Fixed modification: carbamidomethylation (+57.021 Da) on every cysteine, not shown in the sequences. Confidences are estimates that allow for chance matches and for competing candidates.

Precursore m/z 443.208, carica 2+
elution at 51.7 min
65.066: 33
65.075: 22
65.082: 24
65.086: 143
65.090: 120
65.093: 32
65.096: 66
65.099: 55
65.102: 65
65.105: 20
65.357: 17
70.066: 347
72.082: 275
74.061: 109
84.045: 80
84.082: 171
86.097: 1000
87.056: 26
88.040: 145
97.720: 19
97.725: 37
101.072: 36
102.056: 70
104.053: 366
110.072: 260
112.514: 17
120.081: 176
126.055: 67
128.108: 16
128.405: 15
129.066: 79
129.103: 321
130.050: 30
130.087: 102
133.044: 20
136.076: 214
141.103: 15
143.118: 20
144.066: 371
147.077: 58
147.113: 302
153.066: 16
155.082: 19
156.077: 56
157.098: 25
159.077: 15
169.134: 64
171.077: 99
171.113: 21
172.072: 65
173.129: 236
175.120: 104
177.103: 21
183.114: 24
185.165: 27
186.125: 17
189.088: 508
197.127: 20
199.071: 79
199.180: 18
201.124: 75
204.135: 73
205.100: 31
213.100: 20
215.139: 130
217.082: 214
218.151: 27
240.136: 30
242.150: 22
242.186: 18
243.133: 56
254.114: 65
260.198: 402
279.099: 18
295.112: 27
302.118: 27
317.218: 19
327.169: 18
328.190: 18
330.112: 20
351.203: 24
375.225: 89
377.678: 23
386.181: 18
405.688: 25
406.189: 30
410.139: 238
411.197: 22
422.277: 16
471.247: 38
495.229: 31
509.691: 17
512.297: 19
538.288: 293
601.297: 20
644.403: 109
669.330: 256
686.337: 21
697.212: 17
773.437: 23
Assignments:
y1	147.113
y2	260.198
y3	375.225
y4	538.288
y5	669.330
b2	217.082
y1-H2O	129.103
y1-NH3	130.087
y2-H2O	242.186
b2-H2O	199.071
b3-H2O	330.112
a1	88.040
a2	189.088
int(YD)	279.099
int(MY)	295.112
int(MYD)	410.139
immonium T	74.061
immonium K-NH3	84.082
immonium L/I	86.097
immonium M	104.053
immonium Y	136.076
Putative IDs: {"DTMYDIK": 0.98}
Modified residues: none
Chemical formula: C38H60N8O14S
Calculated monoisotopic mass: 884.3950 Da
Share of listed intensity explained: 52%
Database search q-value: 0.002
Protein: Uncharacterized protein (NEMVEDRAFT_v1g241557, A7RYG4)
Position in protein: 571-577
Neutral mass: 884.401 Da
Order taken from the database: D1-T2
Likely interfering peptide: LEDLVVAK (2+, m/z 443.77): y2 218.151, b2 243.133, y3 317.218, b4 471.247, y6 644.403, y7 773.437

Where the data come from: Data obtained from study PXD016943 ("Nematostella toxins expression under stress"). The biological material was derived from Nematostella vectensis. Recorded for this sample: material: whole polyps (3 females pooled); strain: North Carolina population; treatment: control (20 °C, normal conditions). Digestion: trypsin. Which instrument and fragmentation? Q Exactive and HCD.